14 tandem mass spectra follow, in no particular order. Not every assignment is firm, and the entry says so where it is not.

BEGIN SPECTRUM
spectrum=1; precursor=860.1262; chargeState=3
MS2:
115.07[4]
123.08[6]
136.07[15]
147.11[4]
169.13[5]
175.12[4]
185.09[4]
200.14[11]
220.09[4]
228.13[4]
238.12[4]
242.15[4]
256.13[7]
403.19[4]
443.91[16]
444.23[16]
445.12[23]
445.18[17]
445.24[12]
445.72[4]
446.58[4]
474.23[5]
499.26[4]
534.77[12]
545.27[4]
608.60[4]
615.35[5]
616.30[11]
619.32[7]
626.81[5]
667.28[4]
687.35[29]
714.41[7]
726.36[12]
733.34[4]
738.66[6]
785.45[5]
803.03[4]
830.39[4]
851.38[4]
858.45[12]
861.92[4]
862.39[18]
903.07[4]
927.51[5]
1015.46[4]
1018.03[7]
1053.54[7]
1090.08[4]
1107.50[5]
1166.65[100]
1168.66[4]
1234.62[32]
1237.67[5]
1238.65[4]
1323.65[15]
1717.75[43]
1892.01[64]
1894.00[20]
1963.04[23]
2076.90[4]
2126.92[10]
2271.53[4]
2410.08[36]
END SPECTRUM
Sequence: PSAFAAAAPAAAATTAAPAAAAAPAKAEAK [0.90]
Calculated mass: 2577.3551 Da | Error: +0.6 ppm | Explained intensity: 42% | Precursor neutral mass: 2577.357 Da
Annotated peaks: 147.11 = y1; 185.09 = b2; 200.14 = y2-H2O; 228.13 = a3; 238.12 = b3-H2O; 256.13 = b3; 403.19 = b4; 474.23 = b5; 545.27 = b6; 616.30 = b7; 687.35 = b8; 714.41 = y7; 785.45 = y8; 927.51 = y10; 1166.65 = y13; 1237.67 = y14; 1323.65 = b16-H2O; 1892.01 = y22; 1963.04 = y23

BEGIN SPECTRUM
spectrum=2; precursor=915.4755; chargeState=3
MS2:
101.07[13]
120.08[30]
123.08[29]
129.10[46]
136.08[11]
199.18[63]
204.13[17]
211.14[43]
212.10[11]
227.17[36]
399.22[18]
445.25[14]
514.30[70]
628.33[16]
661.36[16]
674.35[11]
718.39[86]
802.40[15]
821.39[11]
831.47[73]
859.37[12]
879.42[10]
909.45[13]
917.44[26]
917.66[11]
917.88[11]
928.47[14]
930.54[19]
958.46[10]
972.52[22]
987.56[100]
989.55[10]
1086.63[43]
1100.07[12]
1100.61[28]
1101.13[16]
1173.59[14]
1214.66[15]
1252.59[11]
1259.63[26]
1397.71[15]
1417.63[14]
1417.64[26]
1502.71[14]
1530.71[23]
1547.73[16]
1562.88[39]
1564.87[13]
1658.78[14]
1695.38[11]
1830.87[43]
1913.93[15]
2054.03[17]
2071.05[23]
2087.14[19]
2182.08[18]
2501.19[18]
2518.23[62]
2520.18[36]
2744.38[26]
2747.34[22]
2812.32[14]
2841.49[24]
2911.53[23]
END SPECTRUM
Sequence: unknown
Precursor neutral mass: 2743.405 Da

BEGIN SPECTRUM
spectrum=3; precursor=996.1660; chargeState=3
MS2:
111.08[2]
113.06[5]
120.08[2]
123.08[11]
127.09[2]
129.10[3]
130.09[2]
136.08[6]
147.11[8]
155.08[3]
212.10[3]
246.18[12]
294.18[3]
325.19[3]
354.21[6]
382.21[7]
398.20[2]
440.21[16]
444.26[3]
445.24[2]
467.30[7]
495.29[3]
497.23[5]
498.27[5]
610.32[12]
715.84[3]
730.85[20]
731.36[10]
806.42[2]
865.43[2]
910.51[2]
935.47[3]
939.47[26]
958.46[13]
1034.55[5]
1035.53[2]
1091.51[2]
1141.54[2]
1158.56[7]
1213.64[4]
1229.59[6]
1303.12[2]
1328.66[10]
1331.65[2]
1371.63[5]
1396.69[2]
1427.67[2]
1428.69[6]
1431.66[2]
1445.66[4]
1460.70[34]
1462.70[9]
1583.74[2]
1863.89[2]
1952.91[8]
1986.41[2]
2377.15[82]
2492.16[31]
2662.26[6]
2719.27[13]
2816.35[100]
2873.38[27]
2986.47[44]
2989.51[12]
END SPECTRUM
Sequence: not identified
Precursor neutral mass: 2985.476 Da

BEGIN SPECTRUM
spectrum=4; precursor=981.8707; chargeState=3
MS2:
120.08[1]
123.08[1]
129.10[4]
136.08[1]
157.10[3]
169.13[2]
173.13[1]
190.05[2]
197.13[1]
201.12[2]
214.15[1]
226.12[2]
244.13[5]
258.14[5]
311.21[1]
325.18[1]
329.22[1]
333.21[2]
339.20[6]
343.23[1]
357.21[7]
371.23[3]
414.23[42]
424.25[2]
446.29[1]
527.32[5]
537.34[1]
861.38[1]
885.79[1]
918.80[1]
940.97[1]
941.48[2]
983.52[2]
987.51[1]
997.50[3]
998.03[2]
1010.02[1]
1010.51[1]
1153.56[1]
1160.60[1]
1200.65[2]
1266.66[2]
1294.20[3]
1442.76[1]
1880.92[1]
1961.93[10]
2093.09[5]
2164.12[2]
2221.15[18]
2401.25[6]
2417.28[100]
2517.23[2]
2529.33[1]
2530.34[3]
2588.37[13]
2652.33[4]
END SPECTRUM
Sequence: [Carbamyl]-ISLGLPVGAVINC[Carbamidomethyl]ADNTGAKNLYIISVK [0.40]; alternatively something else [0.60]
Precursor neutral mass: 2942.590 Da
Annotated peaks: 129.10 = a1; 136.08 = imm. Y; 157.10 = b1; 169.13 = int. PV-CO; 173.13 = int. SL-CO; 197.13 = int. PV; 201.12 = int. SL; 226.12 = b2-H2O; 244.13 = b2; 258.14 = int. SLG; 325.18 = int. PVGA; 329.22 = a3; 333.21 = y3; 339.20 = b3-H2O; 357.21 = b3; 371.23 = int. SLGL; 414.23 = b4; 424.25 = int. PVGAV; 446.29 = y4; 527.32 = b5; 537.34 = int. PVGAVI; 940.97 = y17^2; 997.50 = y18^2; 998.03 = b20^2; 1160.60 = y22^2; 1200.65 = y23-NH3^2; 1294.20 = y25^2; 1880.92 = y17; 2093.09 = y19; 2164.12 = y20; 2221.15 = y21; 2417.28 = y23; 2530.34 = y24

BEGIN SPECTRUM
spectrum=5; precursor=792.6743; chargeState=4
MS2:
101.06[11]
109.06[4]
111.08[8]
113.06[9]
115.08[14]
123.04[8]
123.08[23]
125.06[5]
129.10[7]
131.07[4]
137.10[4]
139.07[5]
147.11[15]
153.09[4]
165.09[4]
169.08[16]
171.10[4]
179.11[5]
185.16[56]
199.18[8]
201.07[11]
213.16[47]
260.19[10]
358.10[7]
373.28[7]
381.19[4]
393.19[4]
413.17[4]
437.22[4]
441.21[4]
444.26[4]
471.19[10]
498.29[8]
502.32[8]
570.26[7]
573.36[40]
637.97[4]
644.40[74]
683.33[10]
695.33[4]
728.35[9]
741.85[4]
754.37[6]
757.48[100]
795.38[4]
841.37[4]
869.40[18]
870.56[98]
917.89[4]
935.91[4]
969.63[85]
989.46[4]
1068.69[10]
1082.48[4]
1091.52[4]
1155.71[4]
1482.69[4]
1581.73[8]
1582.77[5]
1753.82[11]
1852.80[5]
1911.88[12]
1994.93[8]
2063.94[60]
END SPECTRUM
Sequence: unidentified
Precursor neutral mass: 3166.668 Da

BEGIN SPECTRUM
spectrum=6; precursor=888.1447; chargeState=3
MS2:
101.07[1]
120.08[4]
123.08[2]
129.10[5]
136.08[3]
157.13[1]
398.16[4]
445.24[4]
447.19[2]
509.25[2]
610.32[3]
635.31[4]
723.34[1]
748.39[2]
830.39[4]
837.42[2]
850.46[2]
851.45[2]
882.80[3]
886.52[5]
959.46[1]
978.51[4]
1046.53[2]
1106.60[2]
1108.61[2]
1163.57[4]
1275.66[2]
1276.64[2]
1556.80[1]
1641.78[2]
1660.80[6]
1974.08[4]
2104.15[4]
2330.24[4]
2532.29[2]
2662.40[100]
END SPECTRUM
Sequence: IW[Dioxidation]DLEGKIIVDELKQEVISTSSK [0.40]; alternatively something else [0.60]
Precursor neutral mass: 2661.412 Da
Annotated peaks: 101.07 = imm. Q; 129.10 = y1-H2O; 447.19 = b3; 509.25 = y5; 850.46 = y8; 978.51 = y9; 1106.60 = y10; 1108.61 = y20^2; 1556.80 = b13; 1974.08 = y18; 2532.29 = y22-NH3; 2662.40 = precursor

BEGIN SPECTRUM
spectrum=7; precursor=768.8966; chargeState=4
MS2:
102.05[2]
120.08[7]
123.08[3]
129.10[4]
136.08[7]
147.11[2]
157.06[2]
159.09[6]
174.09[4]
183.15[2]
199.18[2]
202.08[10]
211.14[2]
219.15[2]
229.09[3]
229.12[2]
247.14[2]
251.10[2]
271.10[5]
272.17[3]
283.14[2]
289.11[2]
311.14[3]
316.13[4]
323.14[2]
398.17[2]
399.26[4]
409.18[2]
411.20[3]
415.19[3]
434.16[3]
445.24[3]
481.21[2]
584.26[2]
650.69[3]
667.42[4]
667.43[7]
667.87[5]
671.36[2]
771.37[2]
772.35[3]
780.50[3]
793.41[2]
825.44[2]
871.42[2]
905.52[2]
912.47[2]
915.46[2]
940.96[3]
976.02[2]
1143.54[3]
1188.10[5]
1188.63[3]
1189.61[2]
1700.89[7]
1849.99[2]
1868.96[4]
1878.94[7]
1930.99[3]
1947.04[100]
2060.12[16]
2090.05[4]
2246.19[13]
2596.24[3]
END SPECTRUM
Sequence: unidentified
Precursor neutral mass: 3071.557 Da

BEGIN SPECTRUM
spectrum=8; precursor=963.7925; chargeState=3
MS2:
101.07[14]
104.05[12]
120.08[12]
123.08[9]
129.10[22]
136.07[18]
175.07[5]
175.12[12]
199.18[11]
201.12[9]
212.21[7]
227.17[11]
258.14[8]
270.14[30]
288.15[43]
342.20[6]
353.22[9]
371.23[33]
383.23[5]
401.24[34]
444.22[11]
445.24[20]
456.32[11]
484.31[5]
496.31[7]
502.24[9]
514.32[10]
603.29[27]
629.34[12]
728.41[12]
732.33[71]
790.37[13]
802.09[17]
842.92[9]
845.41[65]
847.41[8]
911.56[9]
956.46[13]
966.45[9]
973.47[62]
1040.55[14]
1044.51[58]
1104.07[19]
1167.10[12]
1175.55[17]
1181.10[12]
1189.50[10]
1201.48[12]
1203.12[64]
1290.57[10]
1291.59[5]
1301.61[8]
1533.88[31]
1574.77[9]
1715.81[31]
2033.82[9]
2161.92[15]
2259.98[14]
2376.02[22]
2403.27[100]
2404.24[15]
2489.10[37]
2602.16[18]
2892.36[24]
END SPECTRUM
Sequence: no peptide assigned
Precursor neutral mass: 2888.356 Da

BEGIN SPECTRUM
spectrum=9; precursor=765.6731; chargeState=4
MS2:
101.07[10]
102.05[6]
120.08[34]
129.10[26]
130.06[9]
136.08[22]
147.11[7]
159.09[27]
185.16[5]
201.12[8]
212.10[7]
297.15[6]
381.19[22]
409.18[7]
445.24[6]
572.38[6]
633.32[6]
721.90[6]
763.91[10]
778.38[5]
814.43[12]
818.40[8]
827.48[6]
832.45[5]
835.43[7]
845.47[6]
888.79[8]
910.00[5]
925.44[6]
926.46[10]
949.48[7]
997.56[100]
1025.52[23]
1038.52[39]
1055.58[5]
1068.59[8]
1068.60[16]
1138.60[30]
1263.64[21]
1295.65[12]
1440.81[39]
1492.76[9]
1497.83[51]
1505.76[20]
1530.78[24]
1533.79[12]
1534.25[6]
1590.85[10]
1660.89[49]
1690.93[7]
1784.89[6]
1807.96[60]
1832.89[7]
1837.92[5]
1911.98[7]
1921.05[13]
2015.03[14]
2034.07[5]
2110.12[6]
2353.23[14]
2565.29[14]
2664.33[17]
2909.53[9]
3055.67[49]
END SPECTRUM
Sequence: KSLEGADLPNLLFYGPPGTGKTSTILAAAR as its M+1 isotope [0.60]; alternatively something else [0.40]
Precursor neutral mass: 3058.663 Da (M+1 peak)
Annotated peaks: 102.05 = imm. E; 120.08 = imm. F; 136.08 = imm. Y; 814.43 = b8; 1025.52 = b10; 1138.60 = b11; 1440.81 = y15; 1497.83 = y16; 1660.89 = y17; 1807.96 = y18; 1921.05 = y19

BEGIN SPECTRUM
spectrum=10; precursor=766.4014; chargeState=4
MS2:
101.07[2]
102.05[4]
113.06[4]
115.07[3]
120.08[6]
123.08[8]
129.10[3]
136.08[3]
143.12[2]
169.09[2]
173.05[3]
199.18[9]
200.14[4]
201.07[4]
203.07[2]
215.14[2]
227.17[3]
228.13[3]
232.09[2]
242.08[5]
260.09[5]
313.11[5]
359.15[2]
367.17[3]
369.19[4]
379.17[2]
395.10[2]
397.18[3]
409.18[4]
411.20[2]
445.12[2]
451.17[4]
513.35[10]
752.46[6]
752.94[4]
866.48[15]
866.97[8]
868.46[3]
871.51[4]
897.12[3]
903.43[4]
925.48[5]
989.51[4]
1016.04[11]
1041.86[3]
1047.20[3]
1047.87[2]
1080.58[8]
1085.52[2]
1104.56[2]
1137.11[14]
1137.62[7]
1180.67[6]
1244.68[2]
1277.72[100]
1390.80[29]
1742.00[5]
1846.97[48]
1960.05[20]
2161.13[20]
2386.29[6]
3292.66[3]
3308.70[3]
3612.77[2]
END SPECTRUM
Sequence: none found
Precursor neutral mass: 3061.576 Da

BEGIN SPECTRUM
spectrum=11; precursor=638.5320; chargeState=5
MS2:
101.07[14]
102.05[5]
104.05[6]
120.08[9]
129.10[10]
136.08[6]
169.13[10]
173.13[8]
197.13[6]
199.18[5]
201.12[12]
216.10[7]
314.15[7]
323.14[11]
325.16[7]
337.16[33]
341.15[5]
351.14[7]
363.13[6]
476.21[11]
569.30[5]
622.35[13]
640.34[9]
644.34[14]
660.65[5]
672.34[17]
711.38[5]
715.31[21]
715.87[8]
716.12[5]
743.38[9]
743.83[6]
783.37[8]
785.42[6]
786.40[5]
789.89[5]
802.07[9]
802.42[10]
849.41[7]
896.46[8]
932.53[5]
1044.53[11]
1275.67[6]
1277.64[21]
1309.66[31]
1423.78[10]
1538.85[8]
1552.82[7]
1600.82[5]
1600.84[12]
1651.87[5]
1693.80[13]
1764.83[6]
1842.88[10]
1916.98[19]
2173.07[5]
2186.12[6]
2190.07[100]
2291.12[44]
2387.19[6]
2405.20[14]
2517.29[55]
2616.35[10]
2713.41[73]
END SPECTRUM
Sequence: no reliable match
Precursor neutral mass: 3187.624 Da

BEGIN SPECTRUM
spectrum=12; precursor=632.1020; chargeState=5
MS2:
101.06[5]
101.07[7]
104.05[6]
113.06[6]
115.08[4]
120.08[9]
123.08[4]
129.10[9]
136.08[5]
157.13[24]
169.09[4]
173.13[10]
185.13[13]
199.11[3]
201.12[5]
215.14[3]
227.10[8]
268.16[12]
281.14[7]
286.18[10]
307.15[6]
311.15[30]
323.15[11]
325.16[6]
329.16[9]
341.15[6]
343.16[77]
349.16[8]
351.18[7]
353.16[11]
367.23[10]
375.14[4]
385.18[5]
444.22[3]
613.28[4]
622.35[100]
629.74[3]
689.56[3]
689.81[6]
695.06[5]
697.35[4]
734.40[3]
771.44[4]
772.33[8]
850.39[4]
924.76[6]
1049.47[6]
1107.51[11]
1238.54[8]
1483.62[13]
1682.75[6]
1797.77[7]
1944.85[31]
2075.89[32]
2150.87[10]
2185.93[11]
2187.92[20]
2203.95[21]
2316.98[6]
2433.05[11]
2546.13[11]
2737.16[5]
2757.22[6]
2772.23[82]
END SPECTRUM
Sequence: no confident match
Precursor neutral mass: 3155.474 Da

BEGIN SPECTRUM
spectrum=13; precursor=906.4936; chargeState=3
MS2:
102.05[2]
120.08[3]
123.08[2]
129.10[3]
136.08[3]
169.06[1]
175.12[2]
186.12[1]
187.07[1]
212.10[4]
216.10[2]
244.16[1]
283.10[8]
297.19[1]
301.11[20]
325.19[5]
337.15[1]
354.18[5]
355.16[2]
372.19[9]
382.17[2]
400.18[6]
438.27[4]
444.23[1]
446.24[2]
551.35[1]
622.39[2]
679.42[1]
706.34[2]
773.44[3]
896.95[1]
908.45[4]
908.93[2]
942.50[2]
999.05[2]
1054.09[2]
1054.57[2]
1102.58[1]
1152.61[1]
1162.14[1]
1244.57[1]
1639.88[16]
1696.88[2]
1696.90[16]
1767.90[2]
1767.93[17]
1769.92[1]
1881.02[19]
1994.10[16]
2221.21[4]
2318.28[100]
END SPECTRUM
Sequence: no peptide assigned
Precursor neutral mass: 2716.459 Da

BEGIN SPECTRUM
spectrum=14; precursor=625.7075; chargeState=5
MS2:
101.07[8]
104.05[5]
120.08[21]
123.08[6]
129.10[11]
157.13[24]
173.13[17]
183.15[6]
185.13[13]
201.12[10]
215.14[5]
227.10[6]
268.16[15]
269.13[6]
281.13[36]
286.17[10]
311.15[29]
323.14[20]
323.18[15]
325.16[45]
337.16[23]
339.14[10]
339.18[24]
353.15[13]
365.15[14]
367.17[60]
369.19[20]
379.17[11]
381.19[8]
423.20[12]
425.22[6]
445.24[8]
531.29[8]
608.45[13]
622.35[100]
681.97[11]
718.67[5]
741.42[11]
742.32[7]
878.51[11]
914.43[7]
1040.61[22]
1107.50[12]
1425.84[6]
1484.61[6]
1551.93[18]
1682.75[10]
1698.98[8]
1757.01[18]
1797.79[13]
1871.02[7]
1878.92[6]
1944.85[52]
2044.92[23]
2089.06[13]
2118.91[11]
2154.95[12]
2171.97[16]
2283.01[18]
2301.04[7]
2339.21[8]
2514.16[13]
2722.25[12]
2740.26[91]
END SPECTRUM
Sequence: not identified
Precursor neutral mass: 3123.501 Da

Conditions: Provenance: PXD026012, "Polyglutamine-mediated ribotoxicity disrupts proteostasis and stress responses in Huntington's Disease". The study's record names Homo sapiens and Mus musculus. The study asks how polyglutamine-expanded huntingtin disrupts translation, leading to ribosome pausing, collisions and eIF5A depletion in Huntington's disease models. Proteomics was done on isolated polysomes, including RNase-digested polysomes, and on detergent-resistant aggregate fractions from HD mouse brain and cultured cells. Digestion: trypsin. Peaks come from MaxQuant's processed lists, in which most multiply charged fragments are given as 1+.